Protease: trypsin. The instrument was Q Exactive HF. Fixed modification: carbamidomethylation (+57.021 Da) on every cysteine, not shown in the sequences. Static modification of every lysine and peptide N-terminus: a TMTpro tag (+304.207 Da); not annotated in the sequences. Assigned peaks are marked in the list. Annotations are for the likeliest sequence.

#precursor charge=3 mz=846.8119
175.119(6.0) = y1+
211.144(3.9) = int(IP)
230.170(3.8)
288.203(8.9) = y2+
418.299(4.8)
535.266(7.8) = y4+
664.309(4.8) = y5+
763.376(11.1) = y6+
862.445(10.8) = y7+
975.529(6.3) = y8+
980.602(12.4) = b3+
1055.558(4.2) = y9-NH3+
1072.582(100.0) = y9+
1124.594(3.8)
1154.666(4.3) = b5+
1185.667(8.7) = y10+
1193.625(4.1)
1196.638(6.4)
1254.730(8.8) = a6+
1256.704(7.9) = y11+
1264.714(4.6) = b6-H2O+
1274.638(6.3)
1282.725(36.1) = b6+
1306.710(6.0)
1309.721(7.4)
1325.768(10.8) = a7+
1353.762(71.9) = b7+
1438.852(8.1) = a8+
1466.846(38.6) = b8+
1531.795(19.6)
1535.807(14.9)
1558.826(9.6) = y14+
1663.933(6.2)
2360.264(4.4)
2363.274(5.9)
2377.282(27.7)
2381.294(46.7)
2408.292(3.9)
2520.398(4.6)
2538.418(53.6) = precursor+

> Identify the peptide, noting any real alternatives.
* KQDSSQAIPLVVESCIR (prob. 99%)

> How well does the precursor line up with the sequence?
By calculation the m/z is 846.8117, which means an error of +0.2 ppm.